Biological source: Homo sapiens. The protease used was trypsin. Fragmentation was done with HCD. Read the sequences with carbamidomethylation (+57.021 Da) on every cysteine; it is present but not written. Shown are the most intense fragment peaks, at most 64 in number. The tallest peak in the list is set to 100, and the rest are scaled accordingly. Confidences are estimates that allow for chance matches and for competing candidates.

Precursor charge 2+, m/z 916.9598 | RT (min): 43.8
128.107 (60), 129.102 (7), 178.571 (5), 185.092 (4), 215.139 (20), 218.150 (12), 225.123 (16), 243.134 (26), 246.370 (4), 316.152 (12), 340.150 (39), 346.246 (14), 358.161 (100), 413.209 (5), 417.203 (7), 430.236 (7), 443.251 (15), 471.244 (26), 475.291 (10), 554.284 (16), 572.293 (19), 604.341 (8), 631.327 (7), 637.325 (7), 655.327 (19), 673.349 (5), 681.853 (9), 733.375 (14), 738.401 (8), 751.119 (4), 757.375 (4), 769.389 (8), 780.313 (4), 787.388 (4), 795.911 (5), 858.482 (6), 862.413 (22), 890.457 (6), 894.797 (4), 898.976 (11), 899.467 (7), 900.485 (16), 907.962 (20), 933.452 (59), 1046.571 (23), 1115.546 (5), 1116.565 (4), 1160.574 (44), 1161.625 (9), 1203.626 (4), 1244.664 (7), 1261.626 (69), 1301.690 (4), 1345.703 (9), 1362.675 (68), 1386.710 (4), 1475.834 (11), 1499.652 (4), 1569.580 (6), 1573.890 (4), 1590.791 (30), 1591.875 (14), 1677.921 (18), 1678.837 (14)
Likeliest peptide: (ac)-ISDLTTNLAEEEEKAK
Est. probability: 0.99
Elemental formula: C77H129N19O32; Error: -0.0 ppm; Matched intensity: 77%; Bond coverage: 13 of 15; Protein match: Myosin-11 (MYH11, P35749); Position in protein: 1008-1023; Protein's organism: Homo sapiens; Measured neutral mass: 1831.905 Da; Order not fixed by the main ion series: I1-S2, A15-K16
Explained peaks:
b3: 358.161
y11: 1261.626
y12: 1362.675
a1: 128.107
y8: 933.452
y10: 1160.574
b3-H2O: 340.150
y14: 1590.791
b2: 243.134
b4: 471.244
y7: 862.413
a2: 215.139
precursor-H2O 2+: 907.962
b6-H2O: 655.327
b5: 572.293
b8: 900.485
b5-H2O: 554.284
b2-H2O: 225.123
a4: 443.251
y3: 346.246
y6: 733.375
internal-SDL: 316.152
y2: 218.150
y4: 475.291
y12 2+: 681.853
y5: 604.341
y11 2+: 631.327
y1-H2O: 129.102
b6: 673.349
y14 2+: 795.911
b7: 787.388